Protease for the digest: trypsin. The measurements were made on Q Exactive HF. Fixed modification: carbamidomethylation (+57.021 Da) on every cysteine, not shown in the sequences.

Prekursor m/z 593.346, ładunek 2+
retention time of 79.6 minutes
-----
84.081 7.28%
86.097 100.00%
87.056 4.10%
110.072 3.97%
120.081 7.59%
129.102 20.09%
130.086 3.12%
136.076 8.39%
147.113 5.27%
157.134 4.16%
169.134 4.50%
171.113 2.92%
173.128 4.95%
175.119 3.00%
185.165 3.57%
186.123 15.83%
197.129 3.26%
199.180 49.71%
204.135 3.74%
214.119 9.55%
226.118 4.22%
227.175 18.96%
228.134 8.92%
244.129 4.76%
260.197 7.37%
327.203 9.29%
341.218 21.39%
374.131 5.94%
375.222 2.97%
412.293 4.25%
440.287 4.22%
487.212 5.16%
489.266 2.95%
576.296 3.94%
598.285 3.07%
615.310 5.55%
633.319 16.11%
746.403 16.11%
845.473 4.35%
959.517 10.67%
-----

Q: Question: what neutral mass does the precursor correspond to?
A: Neutral mass: 1184.677 Da; formula: (m/z − 1.00728) × 2.

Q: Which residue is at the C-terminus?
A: The residue is leucine or isoleucine (L/I).

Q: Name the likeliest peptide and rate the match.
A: {"IINVLGSDNKL": "secure, 99%"}

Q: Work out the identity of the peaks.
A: 260.197 = y2 +KL; 489.266 = y4 +DN; 576.296 = y5 +S; 633.319 = y6 +G; 746.403 = y7 +L; 845.473 = y8 +V; 959.517 = y9 +N; 227.175 = b2 +II; 341.218 = b3 +N; 440.287 = b4 +V; 615.310 = y6-H2O; 199.180 = a2; 412.293 = a4; 171.113 = LG internal; 186.123 = NV-CO internal; 214.119 = NV internal; 228.134 = IN internal; 327.203 = INV internal; 374.131 = GSDN internal; 84.081 = imm. K-NH3; 86.097 = imm. L/I; 87.056 = imm. N

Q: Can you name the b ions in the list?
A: b2, b3 and b4.

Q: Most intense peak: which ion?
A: At m/z 86.097: imm. L/I, corresponding to the immonium ion of leucine or isoleucine.